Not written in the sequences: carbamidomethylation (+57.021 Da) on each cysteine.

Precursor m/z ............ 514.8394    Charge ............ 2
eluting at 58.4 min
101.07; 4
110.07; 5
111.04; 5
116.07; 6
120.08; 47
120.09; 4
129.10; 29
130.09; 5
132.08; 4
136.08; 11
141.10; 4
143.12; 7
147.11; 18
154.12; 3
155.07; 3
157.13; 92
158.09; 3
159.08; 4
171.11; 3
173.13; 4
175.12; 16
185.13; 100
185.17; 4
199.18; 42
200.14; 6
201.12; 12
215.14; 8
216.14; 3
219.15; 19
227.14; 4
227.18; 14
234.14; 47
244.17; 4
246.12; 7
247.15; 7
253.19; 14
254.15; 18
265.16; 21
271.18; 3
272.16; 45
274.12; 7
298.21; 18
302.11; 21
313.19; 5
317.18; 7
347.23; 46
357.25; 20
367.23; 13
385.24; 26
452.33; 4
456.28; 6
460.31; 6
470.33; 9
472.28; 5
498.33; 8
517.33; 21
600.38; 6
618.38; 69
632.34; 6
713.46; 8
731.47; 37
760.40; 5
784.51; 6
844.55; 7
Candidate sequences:
1. LALLTGIISK, near certain, 99%
Mods: none
Formula: C48H89N11O13
Monoisotopic mass: 1027.6641 Da
Error: +0.1 ppm
Matched intensity: 68%
Bonds covered: 8 of 9
Order not shown by the fragments: L1-A2
Assignments:
- 129.10: y1-H2O
- 130.09: y1-NH3
- 143.12: internal GI-CO
- 147.11: y1
- 157.13: a2
- 159.08: internal TG
- 171.11: internal GI
- 173.13: internal IS-CO
- 185.13: b2
- 199.18: internal LL-CO
- 201.12: internal IS
- 215.14: internal LT
- 216.14: y2-H2O
- 227.18: internal LL
- 234.14: y2
- 254.15: internal LTG-H2O
- 272.16: internal LTG
- 298.21: b3
- 347.23: y3
- 385.24: internal LLTG
- 460.31: y4
- 517.33: y5
- 600.38: y6-H2O
- 618.38: y6
- 713.46: y7-H2O
- 731.47: y7
- 844.55: y8

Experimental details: The sample is from Mus musculus. The study asks whether obesity and type 2 diabetes-like metabolic conditions increase glycation, glycoxidation and carbonylation of proteins in antigen presenting cells. Dendritic cells were isolated from leptin-deficient Ob/Ob mice and age-matched C57BL/6 controls in biological triplicates, and label-free bottom-up proteomics mapped redox-mediated post-translational modifications. Proteins were cut into peptides with trypsin. Acquisition instrument: Q Exactive HF.